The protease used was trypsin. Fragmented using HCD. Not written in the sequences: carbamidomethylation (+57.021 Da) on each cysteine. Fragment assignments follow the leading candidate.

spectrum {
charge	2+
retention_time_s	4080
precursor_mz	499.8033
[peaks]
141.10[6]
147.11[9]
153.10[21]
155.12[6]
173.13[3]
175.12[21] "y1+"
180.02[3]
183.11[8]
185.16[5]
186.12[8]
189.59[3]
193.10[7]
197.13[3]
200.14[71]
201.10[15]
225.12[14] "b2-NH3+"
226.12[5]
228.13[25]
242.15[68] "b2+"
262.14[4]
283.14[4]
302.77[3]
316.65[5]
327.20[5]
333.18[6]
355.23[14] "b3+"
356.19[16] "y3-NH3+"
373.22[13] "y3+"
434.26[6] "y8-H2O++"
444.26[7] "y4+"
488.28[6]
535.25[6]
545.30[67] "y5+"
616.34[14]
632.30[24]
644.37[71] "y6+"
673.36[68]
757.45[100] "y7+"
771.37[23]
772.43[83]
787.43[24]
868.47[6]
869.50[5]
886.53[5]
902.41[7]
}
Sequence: IQIVTAPTR, probability 0.99
PTMs: none; Monoisotopic mass: 997.5920 Da; Precursor error: +0.0 ppm; Intensity explained: 45%; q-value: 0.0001; Source protein: Putative fibronectin type III domain protein (Bd2866, Q6MJB5); Residues: 160-168; Order not fixed by the main ion series: I1-Q2, P7-T8
Probably co-isolated: NIVGAGLAER [z=2] - 228.13 is b2+; 327.20 is b3+; 488.28 is y4+; 616.34 is y6+; 673.36 is y7+; 772.43 is y8+